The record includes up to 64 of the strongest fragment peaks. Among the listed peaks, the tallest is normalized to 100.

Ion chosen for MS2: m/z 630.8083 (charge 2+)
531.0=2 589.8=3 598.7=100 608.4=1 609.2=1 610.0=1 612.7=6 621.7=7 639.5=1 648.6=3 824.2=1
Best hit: unknown
Measured neutral mass: 1259.602 Da

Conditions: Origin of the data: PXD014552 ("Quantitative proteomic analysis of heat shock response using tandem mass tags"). Sample origin: Saccharomyces cerevisiae. Yeast proteome changes during the heat shock response were quantified with TMT 2-plex labelling to assess the precision of peptide-level quantitation using multinotch MS3. Each labelled mix combines two conditions, was fractionated by basic-pH reversed-phase chromatography, and was analysed as a series of fractions; three such experiments were run. Reduction (TCEP), alkylation (iodoacetamide), chloroform-methanol cleanup, trypsin digestion, Sep-Pak desalting, TMT 2-plex labelling, basic-pH C18 fractionation into super-fractions, nano-LC C18 on Orbitrap Fusion/Lumos with CID MS2 ion trap and SPS-HCD MS3 (multinotch). Experimental condition: run type: fraction series; method: TMT 2-plex, multinotch SPS-MS3, Orbitrap Fusion; fraction: fraction 8. The fragment scans are low resolution (about ±0.5 m/z).